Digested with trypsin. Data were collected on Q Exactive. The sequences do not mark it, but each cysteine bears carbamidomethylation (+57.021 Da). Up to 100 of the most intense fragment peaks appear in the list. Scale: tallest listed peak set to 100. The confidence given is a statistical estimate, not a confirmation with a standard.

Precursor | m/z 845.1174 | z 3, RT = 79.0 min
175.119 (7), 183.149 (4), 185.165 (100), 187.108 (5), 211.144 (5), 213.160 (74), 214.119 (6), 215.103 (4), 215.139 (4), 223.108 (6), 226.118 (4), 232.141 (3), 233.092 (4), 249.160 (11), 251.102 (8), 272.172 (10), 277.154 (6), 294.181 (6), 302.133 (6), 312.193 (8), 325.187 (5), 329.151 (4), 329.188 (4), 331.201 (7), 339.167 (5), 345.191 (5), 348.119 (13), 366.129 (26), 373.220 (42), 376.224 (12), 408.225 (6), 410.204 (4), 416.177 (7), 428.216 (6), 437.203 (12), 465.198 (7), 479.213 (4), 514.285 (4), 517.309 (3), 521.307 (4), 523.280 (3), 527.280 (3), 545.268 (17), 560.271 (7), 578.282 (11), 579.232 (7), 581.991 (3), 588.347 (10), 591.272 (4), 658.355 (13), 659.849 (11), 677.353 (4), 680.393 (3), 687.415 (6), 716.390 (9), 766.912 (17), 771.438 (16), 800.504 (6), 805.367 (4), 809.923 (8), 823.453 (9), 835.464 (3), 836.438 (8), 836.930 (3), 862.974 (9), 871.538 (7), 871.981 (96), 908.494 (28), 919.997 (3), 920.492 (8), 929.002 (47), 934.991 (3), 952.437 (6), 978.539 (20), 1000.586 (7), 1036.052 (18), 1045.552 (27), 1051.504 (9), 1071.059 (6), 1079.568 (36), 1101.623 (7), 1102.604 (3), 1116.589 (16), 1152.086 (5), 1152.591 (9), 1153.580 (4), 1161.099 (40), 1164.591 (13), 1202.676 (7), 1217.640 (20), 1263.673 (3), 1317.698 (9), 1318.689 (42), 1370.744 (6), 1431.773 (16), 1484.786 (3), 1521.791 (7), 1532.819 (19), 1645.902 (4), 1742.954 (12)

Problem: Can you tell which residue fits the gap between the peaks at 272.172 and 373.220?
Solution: Difference 101.048, in line with threonine (T) (residue mass 101.048).

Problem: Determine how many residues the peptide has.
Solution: Number of residues: 23.

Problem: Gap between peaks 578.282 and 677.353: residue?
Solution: Subtraction gives 99.071, which matches the residue mass of valine (V) (99.068).

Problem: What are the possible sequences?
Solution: VLYSDVNPLTITTAHHLLGDTPR - 0.99

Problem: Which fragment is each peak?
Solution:
a2	185.165
y16++	871.981
b2	213.160
y17++	929.002
y3	373.220
y12	1318.689
y21++	1161.099
y20++	1079.568
y8	908.494
y9	1045.552
int. YSD	366.129
y18++	978.539
y11	1217.640
y14	1532.819
y19++	1036.052
y14++	766.912
y5	545.268
y10	1116.589
y13	1431.773
y7	771.438
y6	658.355
int. YSD-H2O	348.119
y16	1742.954
b3	376.224
b5	578.282
y12++	659.849
int. LY-CO	249.160
y2	272.172
y13++	716.390
y21-NH3++	1152.591
y15++	823.453
y16-H2O++	862.974
int. YS	251.102
int. PLT	312.193
y17-NH3++	920.492
b5-H2O	560.271
int. YSDV	465.198
y1	175.119
int. SDVN	416.177
int. LY	277.154
int. SDV	302.133
y20-NH3++	1071.059
int. PLT-H2O	294.181
int. YS-CO	223.108
int. VN	214.119
y21-H2O++	1152.086
int. DV-CO	187.108
int. NPL	325.187
int. PL	211.144
int. LYSD	479.213
y15	1645.902
b6	677.353
int. LT	215.139
int. DV	215.103
int. PL-CO	183.149
int. YS-H2O	233.092
y17-H2O++	919.997
y9++	523.280
Probably mixed in: APGFDTTEALVALQTR/2 at m/z 845.45, with b3 226.118, y4 517.309, y5 588.347, y6 687.415, y7 800.504, y8 871.538, y9 1000.586, y10 1101.623, y11 1202.676, y12 1317.698, y14 1521.791